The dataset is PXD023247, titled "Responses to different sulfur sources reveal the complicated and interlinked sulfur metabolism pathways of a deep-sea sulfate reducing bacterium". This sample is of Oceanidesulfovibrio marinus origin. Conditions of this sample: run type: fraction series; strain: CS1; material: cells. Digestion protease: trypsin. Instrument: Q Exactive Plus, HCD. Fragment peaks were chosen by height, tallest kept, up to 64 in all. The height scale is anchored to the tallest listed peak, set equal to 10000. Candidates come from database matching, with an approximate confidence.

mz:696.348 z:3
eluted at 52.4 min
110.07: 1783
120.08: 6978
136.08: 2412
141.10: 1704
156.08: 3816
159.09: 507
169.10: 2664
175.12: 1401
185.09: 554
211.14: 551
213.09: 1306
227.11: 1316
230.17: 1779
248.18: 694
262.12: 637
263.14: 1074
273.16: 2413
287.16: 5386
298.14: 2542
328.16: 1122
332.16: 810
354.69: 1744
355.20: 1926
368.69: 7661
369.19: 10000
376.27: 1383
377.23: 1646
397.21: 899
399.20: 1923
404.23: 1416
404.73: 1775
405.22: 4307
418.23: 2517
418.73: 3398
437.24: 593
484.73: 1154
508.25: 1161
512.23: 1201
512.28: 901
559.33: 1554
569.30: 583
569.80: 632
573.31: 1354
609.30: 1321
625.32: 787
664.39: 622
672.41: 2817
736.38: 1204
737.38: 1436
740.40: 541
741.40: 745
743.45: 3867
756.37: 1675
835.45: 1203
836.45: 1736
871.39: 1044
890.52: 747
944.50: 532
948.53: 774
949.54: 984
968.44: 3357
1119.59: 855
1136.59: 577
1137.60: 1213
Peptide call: (tmt)-ELSLAFNDPDFTGFER
P(correct): 99%
Lower-ranked matches: -
Modified residues: a TMT 6/10/11-plex tag on the N-terminus | Chemical formula: C92[13C]4H140N21[15N]O30 | Theoretical neutral mass: 2086.0210 Da | Share of listed intensity explained: 25% | Bond coverage: 10 of 15 | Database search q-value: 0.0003 | Source protein: 2,3-bisphosphoglycerate-independent phosphoglycerate mutase (gpmI, A0ABX6NBA1) | Residues: 269-284 | Order not shown by the fragments: E1-S3, N7-D8, G13-E15
Annotated peaks:
- 120.08: immonium F
- 175.12: y1
- 230.17: intact tag
- 484.73: y8^2
- 508.25: y4
- 559.33: b3
- 609.30: y5
- 672.41: b4
- 743.45: b5
- 756.37: y6
- 871.39: y7
- 890.52: b6
- 968.44: y8
- 1119.59: b8